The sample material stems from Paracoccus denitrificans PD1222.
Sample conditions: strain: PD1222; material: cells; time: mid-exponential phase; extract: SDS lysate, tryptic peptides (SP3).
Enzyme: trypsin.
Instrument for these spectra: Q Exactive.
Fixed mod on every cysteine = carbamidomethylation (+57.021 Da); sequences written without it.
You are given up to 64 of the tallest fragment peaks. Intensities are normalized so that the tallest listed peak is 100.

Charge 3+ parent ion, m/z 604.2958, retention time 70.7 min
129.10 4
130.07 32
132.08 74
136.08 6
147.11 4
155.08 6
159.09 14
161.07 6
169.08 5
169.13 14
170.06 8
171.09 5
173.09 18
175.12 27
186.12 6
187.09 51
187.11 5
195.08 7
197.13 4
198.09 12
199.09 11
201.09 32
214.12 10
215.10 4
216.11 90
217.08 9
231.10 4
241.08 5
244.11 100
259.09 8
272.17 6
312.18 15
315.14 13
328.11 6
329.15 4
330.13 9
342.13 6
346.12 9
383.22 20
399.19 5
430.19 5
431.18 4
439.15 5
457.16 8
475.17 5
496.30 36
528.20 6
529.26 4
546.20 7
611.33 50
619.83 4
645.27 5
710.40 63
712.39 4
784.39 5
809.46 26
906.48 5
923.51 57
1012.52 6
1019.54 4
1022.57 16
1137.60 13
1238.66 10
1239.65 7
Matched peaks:
175.12  y1 +R
312.18  y2 +H
383.22  y3 +A
496.30  y4 +L
611.33  y5 +D
710.40  y6 +V
809.46  y7 +V
923.51  y8 +N
1022.57  y9 +V
1137.60  y10 +D
1238.66  y11 +T
619.83  y11(2+)
784.39  y14(2+) +AEE
244.11  b2 +GW
315.14  b3 +A
906.48  y8-NH3
216.11  a2
173.09  int. AE-CO
186.12  int. VN-CO
187.11  int. DV-CO
201.09  int. AE
214.12  int. VN
215.10  int. DV
217.08  int. TD
231.10  int. ET
241.08  int. EE-H2O
259.09  int. EE
328.11  int. ETD-H2O
329.15  int. DVN
330.13  int. AEE
346.12  int. ETD
430.19  int. TDVN
431.18  int. AEET
475.17  int. EETD
159.09  imm. W
Assignment: GWAEETDVNVVDLAHR
Reliability: confident
Formula: C78H119N23O27
Precursor mass error: +0.5 ppm
Bonds covered: 13 of 15
Protein match: 1-(5-phosphoribosyl)-5-[(5-phosphoribosylamino)methylideneamino] imidazole-4-carboxamide isomerase (hisA, A1B387)
Organism: Paracoccus denitrificans
Precursor neutral mass: 1809.866 Da